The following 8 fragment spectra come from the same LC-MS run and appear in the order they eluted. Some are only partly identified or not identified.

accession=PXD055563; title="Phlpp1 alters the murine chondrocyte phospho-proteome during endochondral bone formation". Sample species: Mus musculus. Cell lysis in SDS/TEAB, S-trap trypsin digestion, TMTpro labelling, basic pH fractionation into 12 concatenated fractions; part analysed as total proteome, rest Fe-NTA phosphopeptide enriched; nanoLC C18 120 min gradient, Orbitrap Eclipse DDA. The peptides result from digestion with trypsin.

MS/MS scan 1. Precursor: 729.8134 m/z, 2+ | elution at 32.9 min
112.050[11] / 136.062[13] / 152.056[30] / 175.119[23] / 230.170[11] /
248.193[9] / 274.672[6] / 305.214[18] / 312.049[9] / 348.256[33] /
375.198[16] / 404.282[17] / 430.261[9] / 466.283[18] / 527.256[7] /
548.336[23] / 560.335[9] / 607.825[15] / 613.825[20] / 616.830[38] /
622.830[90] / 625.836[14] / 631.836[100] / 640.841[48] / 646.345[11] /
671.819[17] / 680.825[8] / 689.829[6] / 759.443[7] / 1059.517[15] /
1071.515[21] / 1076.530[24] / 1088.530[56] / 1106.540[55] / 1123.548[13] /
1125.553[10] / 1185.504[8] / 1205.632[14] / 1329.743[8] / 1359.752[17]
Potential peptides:
* [TMTpro]-VSS[Phospho]AS[Phospho]STAER (confidence 0.15)
* [TMTpro]-VSS[Phospho]ASS[Phospho]TAER (confidence 0.15)
* [TMTpro]-VSS[Phospho]ASST[Phospho]AER (confidence 0.15)
* [TMTpro]-VS[Phospho]SAS[Phospho]STAER (confidence 0.10)
Peak identities (best match): [(175.119, "y1"), (305.214, "tag ion"), (375.198, "y3"), (404.282, "b1"), (560.335, "b3-H3PO4"), (680.825, "prec-H3PO4 2+")]

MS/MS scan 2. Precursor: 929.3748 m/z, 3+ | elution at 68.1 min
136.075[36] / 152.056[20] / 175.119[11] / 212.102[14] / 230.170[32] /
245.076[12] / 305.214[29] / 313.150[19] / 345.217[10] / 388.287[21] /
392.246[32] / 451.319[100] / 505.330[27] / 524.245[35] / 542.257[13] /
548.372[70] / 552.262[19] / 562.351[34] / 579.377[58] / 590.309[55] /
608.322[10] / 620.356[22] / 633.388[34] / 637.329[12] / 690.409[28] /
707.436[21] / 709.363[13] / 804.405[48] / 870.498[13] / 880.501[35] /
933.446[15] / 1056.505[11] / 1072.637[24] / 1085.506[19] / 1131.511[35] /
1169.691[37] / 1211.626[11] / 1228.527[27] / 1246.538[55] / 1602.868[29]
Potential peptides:
* [TMTpro]-SLDS[Phospho]DES[Phospho]EDEDDDYQQK[TMTpro] (confidence 0.98)
Peak identities: [(136.075, "immonium Y"), (305.214, "tag ion"), (392.246, "b1"), (451.319, "y1"), (505.330, "b2"), (562.351, "y2-NH3"), (579.377, "y2"), (620.356, "b3"), (690.409, "y3-NH3"), (707.436, "y3"), (804.405, "b5-H3PO4"), (870.498, "y4"), (933.446, "b6-H3PO4")]

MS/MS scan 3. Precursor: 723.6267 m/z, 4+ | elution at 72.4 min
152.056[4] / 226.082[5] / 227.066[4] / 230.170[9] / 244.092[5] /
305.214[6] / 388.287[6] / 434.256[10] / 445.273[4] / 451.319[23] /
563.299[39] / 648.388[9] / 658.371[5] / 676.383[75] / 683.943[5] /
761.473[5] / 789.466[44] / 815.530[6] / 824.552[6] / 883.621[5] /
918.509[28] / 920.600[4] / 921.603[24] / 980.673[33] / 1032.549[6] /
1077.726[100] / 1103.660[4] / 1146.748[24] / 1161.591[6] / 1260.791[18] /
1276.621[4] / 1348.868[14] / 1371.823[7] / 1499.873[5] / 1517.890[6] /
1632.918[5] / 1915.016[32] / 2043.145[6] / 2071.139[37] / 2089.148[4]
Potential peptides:
* [TMTpro]-EELLENEDEQNS[Phospho]PPK[TMTpro]K[TMTpro] (confidence 0.99)
Peak identities: [(226.082, "internal EN-H2O"), (244.092, "internal EN"), (305.214, "tag ion"), (434.256, "b1"), (451.319, "y1"), (563.299, "b2"), (648.388, "a3"), (658.371, "b3-H2O"), (676.383, "b3"), (761.473, "a4"), (789.466, "b4"), (883.621, "y2"), (918.509, "b5"), (980.673, "y3"), (1032.549, "b6"), (1077.726, "y4"), (1146.748, "y5-H3PO4"), (1161.591, "b7"), (1260.791, "y6-H3PO4"), (1276.621, "b8"), (1517.890, "y8-H3PO4"), (1632.918, "y9-H3PO4")]

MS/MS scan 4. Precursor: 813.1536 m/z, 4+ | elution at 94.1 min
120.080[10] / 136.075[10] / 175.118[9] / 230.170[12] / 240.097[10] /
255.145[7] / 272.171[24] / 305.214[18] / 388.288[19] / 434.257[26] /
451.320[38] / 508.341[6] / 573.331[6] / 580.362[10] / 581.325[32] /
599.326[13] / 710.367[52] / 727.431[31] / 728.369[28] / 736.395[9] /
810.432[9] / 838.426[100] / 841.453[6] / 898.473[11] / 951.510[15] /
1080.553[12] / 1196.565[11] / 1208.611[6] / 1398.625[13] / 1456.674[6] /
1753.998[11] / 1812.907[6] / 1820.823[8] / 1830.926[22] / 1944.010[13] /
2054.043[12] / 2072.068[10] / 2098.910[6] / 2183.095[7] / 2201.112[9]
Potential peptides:
* [TMTpro]-EFEQIEQLK[TMTpro]SDDS[Phospho]NGIENNVPR (confidence 0.85)
* [TMTpro]-EFEQIEQLK[TMTpro]S[Phospho]DDSNGIENNVPR (confidence 0.15)
Peak identities (best match): [(120.080, "immonium F"), (175.118, "y1"), (255.145, "y2-NH3"), (272.171, "y2"), (305.214, "tag ion"), (434.257, "b1"), (581.325, "b2"), (599.326, "y5"), (710.367, "b3"), (728.369, "y6"), (810.432, "a4"), (838.426, "b4"), (841.453, "y7"), (898.473, "y8"), (951.510, "b5"), (1080.553, "b6"), (1196.565, "y11-H3PO4"), (1208.611, "b7"), (1398.625, "y13-H3PO4"), (1753.998, "b9"), (1830.926, "y14-H3PO4"), (1944.010, "y15-H3PO4"), (2054.043, "b12-NH3"), (2072.068, "y16-H3PO4"), (2201.112, "y17-H3PO4")]

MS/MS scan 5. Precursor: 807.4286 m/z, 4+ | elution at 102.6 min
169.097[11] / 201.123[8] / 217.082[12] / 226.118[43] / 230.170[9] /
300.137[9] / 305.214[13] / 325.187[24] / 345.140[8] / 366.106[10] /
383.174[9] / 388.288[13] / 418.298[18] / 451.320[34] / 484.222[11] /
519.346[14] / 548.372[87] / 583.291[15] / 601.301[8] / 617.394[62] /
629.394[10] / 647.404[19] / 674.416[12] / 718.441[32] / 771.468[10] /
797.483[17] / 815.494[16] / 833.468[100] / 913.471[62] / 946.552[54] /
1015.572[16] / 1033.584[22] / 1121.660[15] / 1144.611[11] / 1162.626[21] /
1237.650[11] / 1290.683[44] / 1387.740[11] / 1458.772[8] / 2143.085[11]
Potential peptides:
* [TMTpro]-LTQADISEQPAMTTVVPQVPTS[Phospho]PK[TMTpro] (confidence 0.99)
Peak identities: [(169.097, "internal PA"), (201.123, "internal IS"), (217.082, "internal SE"), (226.118, "internal QP"), (300.137, "internal PAM"), (305.214, "tag ion"), (325.187, "internal VPQ"), (345.140, "internal SEQ"), (366.106, "internal PTS[Phospho]"), (418.298, "b1"), (451.320, "y1"), (519.346, "b2"), (548.372, "y2"), (601.301, "internal PAMTTV"), (617.394, "y3-H3PO4"), (629.394, "b3-H2O"), (647.404, "b3"), (718.441, "b4"), (815.494, "y5-H3PO4"), (833.468, "b5"), (913.471, "y5"), (946.552, "b6"), (1015.572, "b7-H2O"), (1033.584, "b7"), (1144.611, "b8-H2O"), (1162.626, "b8"), (1237.650, "y8"), (1290.683, "b9"), (1387.740, "b10"), (1458.772, "b11")]

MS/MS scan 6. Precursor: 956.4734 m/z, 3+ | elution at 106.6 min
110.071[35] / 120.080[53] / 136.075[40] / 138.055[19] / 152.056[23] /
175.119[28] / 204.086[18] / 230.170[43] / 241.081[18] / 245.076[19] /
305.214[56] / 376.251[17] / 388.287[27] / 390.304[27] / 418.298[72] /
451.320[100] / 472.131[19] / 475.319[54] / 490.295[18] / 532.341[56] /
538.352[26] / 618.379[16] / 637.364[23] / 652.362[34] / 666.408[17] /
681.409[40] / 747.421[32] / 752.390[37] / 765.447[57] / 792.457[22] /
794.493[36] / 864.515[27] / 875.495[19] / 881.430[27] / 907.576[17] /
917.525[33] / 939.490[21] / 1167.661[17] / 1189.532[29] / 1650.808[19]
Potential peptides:
* [TMTpro]-INPYM[Oxidation]SS[Phospho]PC[Carbamidomethyl]HIEMILTEK[TMTpro] (confidence 0.75)
* [TMTpro]-INPYM[Oxidation]S[Phospho]SPC[Carbamidomethyl]HIEMILTEK[TMTpro] (confidence 0.25)
Peak identities (best match): [(110.071, "immonium H"), (136.075, "immonium Y"), (305.214, "tag ion"), (390.304, "a1"), (418.298, "b1"), (451.320, "y1"), (532.341, "b2"), (681.409, "y3"), (792.457, "b4"), (794.493, "y4"), (875.495, "b5-CH4SO"), (907.576, "y5"), (939.490, "b5"), (1167.661, "y7")]

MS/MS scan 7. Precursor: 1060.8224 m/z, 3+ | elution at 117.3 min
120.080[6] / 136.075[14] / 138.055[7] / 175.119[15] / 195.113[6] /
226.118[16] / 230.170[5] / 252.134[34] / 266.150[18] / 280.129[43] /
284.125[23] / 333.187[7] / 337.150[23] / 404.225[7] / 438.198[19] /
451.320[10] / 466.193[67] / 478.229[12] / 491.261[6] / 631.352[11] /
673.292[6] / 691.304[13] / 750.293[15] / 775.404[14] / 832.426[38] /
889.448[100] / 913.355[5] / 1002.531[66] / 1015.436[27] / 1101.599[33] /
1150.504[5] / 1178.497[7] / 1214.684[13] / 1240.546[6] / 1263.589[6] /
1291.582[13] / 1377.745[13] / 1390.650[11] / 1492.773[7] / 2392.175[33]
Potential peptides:
* [Acetyl]-AS[Phospho]PGEPQPPAPDTSSFDYLVIGGGSGGLASAR (confidence 0.99)
Peak identities: [(120.080, "immonium F"), (136.075, "immonium Y"), (175.119, "y1"), (195.113, "internal PP"), (226.118, "internal PQ"), (266.150, "internal PPA"), (280.129, "b3-H3PO4"), (284.125, "internal PGE"), (333.187, "y3"), (337.150, "b4-H3PO4"), (404.225, "y4"), (466.193, "b5-H3PO4"), (478.229, "internal PPAPD"), (491.261, "internal PQPPA"), (631.352, "y7"), (691.304, "b7-H3PO4"), (775.404, "y9"), (832.426, "y10"), (889.448, "y11"), (1002.531, "y12"), (1101.599, "y13"), (1214.684, "y14"), (1377.745, "y15"), (1492.773, "y16"), (2392.175, "y25")]

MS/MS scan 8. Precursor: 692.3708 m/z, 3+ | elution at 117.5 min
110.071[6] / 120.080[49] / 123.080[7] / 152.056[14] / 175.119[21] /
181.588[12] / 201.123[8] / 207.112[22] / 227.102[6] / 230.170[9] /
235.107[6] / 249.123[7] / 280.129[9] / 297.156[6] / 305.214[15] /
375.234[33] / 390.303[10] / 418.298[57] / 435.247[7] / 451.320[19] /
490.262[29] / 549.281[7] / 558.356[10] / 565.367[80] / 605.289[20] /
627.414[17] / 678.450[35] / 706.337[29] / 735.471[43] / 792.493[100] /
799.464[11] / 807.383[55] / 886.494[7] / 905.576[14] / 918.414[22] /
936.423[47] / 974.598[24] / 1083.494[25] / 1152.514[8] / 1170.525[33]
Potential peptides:
* [TMTpro]-LFIGGLSFETTDDSLR (confidence 0.99)
Peak identities: [(120.080, "immonium F"), (175.119, "y1"), (201.123, "internal LS"), (207.112, "internal SF-CO"), (235.107, "internal SF"), (305.214, "tag ion"), (375.234, "y3"), (390.303, "a1"), (418.298, "b1"), (490.262, "y4"), (565.367, "b2"), (605.289, "y5"), (678.450, "b3"), (706.337, "y6"), (735.471, "b4"), (792.493, "b5"), (807.383, "y7"), (905.576, "b6"), (918.414, "y8-H2O"), (936.423, "y8"), (974.598, "b7-H2O"), (1083.494, "y9"), (1152.514, "y10-H2O"), (1170.525, "y10")]